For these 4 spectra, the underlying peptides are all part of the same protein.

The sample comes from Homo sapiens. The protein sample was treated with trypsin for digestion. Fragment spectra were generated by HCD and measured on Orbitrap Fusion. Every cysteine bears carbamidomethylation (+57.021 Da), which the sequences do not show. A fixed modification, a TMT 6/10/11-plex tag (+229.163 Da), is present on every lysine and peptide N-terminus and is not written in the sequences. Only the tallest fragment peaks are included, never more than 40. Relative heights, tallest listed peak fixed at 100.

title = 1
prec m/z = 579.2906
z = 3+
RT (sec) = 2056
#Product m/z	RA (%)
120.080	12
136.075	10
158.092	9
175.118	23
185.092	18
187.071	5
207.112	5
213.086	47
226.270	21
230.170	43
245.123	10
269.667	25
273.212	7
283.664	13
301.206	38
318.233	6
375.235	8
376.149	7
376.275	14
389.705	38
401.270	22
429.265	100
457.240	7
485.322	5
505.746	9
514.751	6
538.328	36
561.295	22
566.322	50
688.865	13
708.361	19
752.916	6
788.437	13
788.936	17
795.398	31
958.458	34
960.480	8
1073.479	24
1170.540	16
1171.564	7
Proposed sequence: AQHPDYSFGELSR
Confidence: 0.99
Peak annotations: b2 429.265 | b3 566.322 | PD internal 213.086 | intact tag 230.170 | b1 301.206 | b5++ 389.705 | a3 538.328 | y8 958.458 | y7 795.398 | y9 1073.479 | y1 175.118 | a2 401.270 | y5 561.295 | y6 708.361 | PD-CO internal 185.092 | y10 1170.540 | b3++ 283.664 | imm F 120.080 | imm Y 136.075 | y2-NH3 245.123 | y1-NH3 158.092 | b7-H2O++ 505.746 | y3 375.235 | a1 273.212 | PDY internal 376.149 | b7++ 514.751 | GE internal 187.071

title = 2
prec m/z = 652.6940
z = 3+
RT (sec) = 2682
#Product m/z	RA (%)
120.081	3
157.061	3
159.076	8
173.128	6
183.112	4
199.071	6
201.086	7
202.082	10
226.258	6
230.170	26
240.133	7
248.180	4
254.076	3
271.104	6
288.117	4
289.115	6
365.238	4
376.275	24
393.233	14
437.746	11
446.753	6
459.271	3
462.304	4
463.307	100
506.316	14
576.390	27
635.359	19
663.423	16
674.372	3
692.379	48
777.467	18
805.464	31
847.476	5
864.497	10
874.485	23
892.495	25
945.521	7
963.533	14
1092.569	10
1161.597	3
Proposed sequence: YIEGLSAESNSISK
Confidence: 0.99
Peak annotations: y2 463.307 | b4 692.379 | b5 805.464 | y3 576.390 | intact tag 230.170 | b6 892.495 | y1 376.275 | b6-H2O 874.485 | b3 635.359 | y5 777.467 | y4 663.423 | b7 963.533 | b2 506.316 | b1 393.233 | b8 1092.569 | y6 864.497 | SN internal 202.082 | SA internal 159.076 | b7-H2O 945.521 | AE internal 201.086 | SNS-H2O internal 271.104 | SNS internal 289.115 | y6-NH3 847.476 | SAE internal 288.117 | a1 365.238 | b4-H2O 674.372 | b9-H2O 1161.597

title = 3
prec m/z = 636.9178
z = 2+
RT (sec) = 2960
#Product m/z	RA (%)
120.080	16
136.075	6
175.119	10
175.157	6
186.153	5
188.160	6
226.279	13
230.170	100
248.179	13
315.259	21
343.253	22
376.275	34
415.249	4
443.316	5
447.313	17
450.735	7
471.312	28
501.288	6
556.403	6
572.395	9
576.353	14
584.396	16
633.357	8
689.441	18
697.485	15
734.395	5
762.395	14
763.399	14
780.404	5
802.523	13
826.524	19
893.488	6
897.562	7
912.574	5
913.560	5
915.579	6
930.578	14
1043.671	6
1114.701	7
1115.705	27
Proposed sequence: IQLLEAK
Confidence: 0.99
Peak annotations: intact tag 230.170 | y1 376.275 | b2 471.312 | b1 343.253 | a1 315.259 | b5 826.524 | y4 689.441 | y2 447.313 | b3 584.396 | b4 697.485 | y3 576.353 | y6 930.578 | y5 802.523 | b6 897.562 | a3 556.403 | y6-NH3 913.560 | y6-H2O 912.574 | a2 443.316

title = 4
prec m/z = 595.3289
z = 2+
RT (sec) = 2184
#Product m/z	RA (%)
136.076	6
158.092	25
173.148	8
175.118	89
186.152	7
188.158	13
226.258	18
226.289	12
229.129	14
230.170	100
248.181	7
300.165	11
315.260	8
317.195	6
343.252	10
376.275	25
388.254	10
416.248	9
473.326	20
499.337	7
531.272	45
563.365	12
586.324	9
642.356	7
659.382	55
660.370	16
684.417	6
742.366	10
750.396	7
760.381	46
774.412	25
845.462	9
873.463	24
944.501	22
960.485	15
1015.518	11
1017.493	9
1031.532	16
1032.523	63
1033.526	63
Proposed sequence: WDQTLAAR
Confidence: 0.99
Peak annotations: intact tag 230.170 | y1 175.118 | y6 659.382 | b4 760.381 | b2 531.272 | y1-NH3 158.092 | y7 774.412 | b5 873.463 | b6 944.501 | y2-NH3 229.129 | y3-NH3 300.165 | b4-H2O 742.366 | a1 388.254 | precursor-H2O++ 586.324 | b1 416.248 | y6-NH3 642.356 | y3 317.195

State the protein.
Protein polybromo-1 (PBRM1, Q86U86).